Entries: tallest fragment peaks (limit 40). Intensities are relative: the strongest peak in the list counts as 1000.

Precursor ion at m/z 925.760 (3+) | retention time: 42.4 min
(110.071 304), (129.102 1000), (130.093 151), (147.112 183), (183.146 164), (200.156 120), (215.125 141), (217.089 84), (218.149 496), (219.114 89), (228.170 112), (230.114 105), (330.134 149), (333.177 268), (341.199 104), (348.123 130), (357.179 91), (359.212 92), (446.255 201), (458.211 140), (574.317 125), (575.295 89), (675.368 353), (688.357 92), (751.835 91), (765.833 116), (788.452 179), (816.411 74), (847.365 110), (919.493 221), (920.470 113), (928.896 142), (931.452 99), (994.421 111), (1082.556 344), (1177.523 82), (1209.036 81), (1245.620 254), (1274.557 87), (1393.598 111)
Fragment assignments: imm. H 110.071; y1-H2O 129.102; y1 147.112; y2 218.149; b2 228.170; int(TQ) 230.114; y3 333.177; b3-H2O 341.199; int(MSE) 348.123; int(LQD) 357.179; b3 359.212; y5 574.317; y6 675.368; b13++ 765.833; y7 788.452; b14++ 847.365; y8 919.493; b15++ 928.896; b8 931.452; b16++ 994.421; y9 1082.556; b10 1177.523; y20++ 1209.036; y10 1245.620; y21++ 1274.557; b12 1393.598
ID: KVMSELQDMDESHYYMITQLDAK
Confidence: confident
Chemical formula: C119H187N29O41S3; Bonds covered: 14 of 22; Neutral mass: 2774.258 Da

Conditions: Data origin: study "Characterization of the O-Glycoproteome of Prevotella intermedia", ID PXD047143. The sample material stems from Prevotella intermedia ATCC 25611 = DSM 20706. Recorded for this sample: strain: ATCC 25611. Protein cleavage by trypsin. The measurements were made on Orbitrap Fusion Lumos.